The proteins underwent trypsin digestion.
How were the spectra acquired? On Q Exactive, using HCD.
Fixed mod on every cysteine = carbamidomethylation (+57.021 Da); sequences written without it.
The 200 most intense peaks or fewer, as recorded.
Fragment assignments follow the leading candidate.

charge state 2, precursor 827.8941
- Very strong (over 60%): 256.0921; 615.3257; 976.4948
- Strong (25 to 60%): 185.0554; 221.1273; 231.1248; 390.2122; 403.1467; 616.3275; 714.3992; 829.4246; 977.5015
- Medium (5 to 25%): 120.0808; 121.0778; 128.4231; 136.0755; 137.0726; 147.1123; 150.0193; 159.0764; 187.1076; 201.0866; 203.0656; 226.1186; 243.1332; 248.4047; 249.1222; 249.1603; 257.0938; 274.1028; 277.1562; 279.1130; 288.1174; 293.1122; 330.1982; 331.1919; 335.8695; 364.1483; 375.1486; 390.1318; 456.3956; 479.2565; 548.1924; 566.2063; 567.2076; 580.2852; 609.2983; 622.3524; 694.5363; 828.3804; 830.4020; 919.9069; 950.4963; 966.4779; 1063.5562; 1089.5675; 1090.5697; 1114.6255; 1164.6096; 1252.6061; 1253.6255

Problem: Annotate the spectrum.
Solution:
147.1123 y1
390.2122 y3
615.3257 y5
714.3992 y6
976.4948 y8
1089.5675 y9
203.0656 b2
274.1028 b3
403.1467 b4
566.2063 b5
185.0554 b2-H2O
256.0921 b3-H2O
548.1924 b5-H2O
375.1486 a4
159.0764 internal-SA
201.0866 internal-AE
226.1186 internal-PQ
249.1603 internal-YI-CO
277.1562 internal-YI
288.1174 internal-SAE
293.1122 internal-EY
364.1483 internal-AEY
120.0808 F immonium
136.0755 Y immonium
257.0938 b3-H2O isotope
567.2076 b5 isotope
616.3275 y5 isotope
977.5015 y8 isotope
1090.5697 y9 isotope

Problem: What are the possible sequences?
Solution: DSAEYIFDVPQGWK 0.99

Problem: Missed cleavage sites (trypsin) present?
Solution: No, none.

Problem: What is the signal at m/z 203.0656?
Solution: The peak at m/z 203.0656 is b2: the first 2 residues (DS), charge 1+.